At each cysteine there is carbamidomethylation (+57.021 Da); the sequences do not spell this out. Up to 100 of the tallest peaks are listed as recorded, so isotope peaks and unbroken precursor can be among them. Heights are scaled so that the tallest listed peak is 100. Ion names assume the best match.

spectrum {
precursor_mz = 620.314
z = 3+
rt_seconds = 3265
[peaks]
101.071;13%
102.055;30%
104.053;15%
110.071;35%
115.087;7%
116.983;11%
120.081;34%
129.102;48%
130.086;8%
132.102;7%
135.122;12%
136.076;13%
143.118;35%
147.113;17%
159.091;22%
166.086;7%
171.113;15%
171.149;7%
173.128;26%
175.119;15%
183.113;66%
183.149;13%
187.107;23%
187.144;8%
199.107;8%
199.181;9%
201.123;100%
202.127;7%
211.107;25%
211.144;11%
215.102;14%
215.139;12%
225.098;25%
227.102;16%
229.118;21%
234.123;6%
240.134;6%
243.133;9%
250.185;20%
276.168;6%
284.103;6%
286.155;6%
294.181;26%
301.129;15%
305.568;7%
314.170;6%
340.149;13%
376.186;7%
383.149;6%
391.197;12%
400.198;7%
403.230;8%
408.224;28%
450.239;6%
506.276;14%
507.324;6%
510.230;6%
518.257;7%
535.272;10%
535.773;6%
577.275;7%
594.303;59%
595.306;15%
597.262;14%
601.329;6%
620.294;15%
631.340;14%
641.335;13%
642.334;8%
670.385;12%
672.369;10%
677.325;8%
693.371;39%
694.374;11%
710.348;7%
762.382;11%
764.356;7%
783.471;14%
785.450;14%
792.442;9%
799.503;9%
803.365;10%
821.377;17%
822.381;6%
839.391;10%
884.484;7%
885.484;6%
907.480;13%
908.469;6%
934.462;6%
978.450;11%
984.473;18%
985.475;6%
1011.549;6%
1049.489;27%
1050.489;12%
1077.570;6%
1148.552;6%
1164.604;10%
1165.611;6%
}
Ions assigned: {"102.055": "a1", "110.071": "Imm-H", "120.081": "Imm-F", "129.102": "y1-H2O", "130.086": "y1-NH3", "143.118": "int GI-CO", "147.113": "y1", "159.091": "Imm-W", "171.113": "int GI", "187.107": "int DV-CO", "201.123": "a2", "202.127": "a2+i", "211.107": "b2-H2O", "215.102": "int DV", "215.139": "int EL-CO", "225.098": "int SH", "229.118": "b2", "243.133": "int EL", "276.168": "y2-H2O", "286.155": "int VW", "294.181": "y2", "301.129": "int WN", "314.170": "int DVV", "340.149": "b3-H2O", "391.197": "y3-NH3", "400.198": "int VWN", "408.224": "y3", "577.275": "y4-NH3", "594.303": "y4", "595.306": "y4+i", "677.325": "b6-H2O", "693.371": "y5", "694.374": "y5+i", "764.356": "b7-H2O", "792.442": "y6", "821.377": "b8-H2O", "822.381": "b8-H2O+i", "839.391": "b8", "934.462": "b9-H2O", "1049.489": "b10-H2O", "1050.489": "b10-H2O+i", "1077.570": "y9", "1148.552": "b11-H2O", "1164.604": "y10", "1165.611": "y10+i"}
Ranked matches:
1. EVELSHSGIDVVWNFK - almost certain
Formula: C85H127N21O26; Calculated monoisotopic mass: 1857.9261 Da; Share of listed intensity explained: 58%; Bond coverage: 10 of 15; Organism: Mus musculus; Observed mass: 1857.920 Da; Cleavage: one end was not made by the enzyme; Stretches of unproven order: E1-V2, E3-H6, I9-D10

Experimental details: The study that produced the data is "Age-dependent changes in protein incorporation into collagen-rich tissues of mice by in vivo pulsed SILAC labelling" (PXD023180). organism=Mus musculus. Male mice were fed a heavy-lysine SILAC diet for 3-week pulses at different ages (weaning to 7 weeks, with or without a 3-week light chase; 12–15 weeks; 42–45 weeks). The study measured new protein incorporation into cartilage, bone, skin and plasma to follow proteome turnover during skeletal growth and ageing. Conditions of this sample: treatment: pulsed SILAC heavy lysine diet. Proteolysis: trypsin. These are HCD spectra.